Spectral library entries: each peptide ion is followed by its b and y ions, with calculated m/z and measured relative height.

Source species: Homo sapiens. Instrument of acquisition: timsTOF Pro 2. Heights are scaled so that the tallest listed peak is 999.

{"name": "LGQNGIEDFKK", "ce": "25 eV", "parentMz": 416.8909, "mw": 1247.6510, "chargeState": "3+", "peakList": {"299.1714": [415, "b3"],"537.3031": [999, "y4"],"666.3457": [490, "y5"],"779.4298": [754, "y6"],"950.4942": [905, "y8"]}}

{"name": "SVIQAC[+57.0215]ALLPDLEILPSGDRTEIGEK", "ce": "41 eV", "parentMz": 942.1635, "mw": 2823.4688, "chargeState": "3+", "peakList": {"300.1918": [241, "b3"],"333.1768": [896, "y3"],"428.2504": [362, "b4"],"499.2875": [172, "b5"],"659.3181": [775, "b6"],"730.3552": [396, "b7"],"843.4393": [930, "b8"],"934.9836": [810, "y17++"],"956.5234": [190, "b9"],"991.5257": [431, "y18++"],"1048.0677": [172, "y19++"],"1083.5863": [413, "y20++"],"1163.6016": [999, "y21++"],"1168.6030": [655, "b11"],"1188.5854": [913, "y11"],"1199.1201": [672, "y22++"],"1263.1494": [930, "y23++"],"1301.6696": [964, "y12"],"1319.6914": [379, "y24++"],"1369.2257": [844, "y25++"],"1410.7297": [758, "b13"]}}

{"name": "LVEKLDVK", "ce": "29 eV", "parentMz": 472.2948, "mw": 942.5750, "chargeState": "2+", "peakList": {"246.1812": [415, "y2"],"342.2024": [438, "b3"],"361.2082": [999, "y3"],"474.2922": [258, "y4"],"583.3813": [730, "b5"],"602.3872": [303, "y5"],"698.4083": [258, "b6"],"731.4298": [270, "y6"],"830.4982": [314, "y7"]}}

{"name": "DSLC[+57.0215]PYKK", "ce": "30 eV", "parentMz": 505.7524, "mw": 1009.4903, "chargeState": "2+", "peakList": {"203.0663": [132, "b2"],"275.2078": [127, "y2"],"316.1503": [576, "b3"],"438.2711": [254, "y3"],"535.3239": [999, "y4"],"695.3545": [280, "y5"],"808.4386": [380, "y6"]}}

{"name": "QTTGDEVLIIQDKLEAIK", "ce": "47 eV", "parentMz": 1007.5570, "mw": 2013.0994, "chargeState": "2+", "peakList": {"460.2766": [999, "y4"],"503.2096": [544, "b5"],"573.3607": [289, "y5"],"632.2522": [133, "b6"],"701.4556": [266, "y6"],"731.3206": [244, "b7"],"816.4825": [111, "y7"],"844.4047": [289, "b8"],"1057.6252": [289, "y9"],"1170.7092": [544, "y10"],"1283.7933": [477, "y11"]}}

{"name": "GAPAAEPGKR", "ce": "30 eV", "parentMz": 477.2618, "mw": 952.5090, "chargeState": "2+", "peakList": {"303.2139": [83, "y2"],"360.2354": [75, "y3"],"368.1928": [82, "b5"],"457.2881": [999, "y4"],"586.3307": [171, "y5"],"657.3679": [255, "y6"],"728.4050": [620, "y7"],"825.4577": [178, "y8"]}}

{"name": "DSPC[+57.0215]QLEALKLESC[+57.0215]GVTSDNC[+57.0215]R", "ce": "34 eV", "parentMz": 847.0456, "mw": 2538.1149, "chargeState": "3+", "peakList": {"203.0663": [455, "b2"],"335.1496": [293, "y2"],"449.1925": [126, "y3"],"460.1497": [281, "b4"],"534.7135": [539, "y9++"],"564.2195": [371, "y4"],"578.2295": [443, "y10++"],"588.2083": [311, "b5"],"651.2515": [592, "y5"],"699.2928": [335, "y12++"],"701.2923": [467, "b6"],"736.3585": [383, "b13++"],"752.2992": [999, "y6"],"763.3403": [174, "y13++"],"819.8823": [180, "y14++"],"830.3349": [245, "b7"],"844.8846": [293, "b15++"],"851.3676": [60, "y7"],"855.4009": [233, "y15++"],"901.3720": [168, "b8"],"908.3890": [281, "y8"],"919.9222": [299, "y16++"],"944.9426": [185, "b17++"],"976.4642": [138, "y17++"],"1014.4561": [431, "b9"],"1040.4935": [311, "y18++"],"1068.4197": [257, "y9"],"1155.4518": [78, "y10"],"1169.0353": [293, "y20++"],"1255.6351": [66, "b11"],"1284.4944": [60, "y11"],"1384.6777": [126, "b12"],"1397.5784": [269, "y12"],"1471.7097": [245, "b13"]}}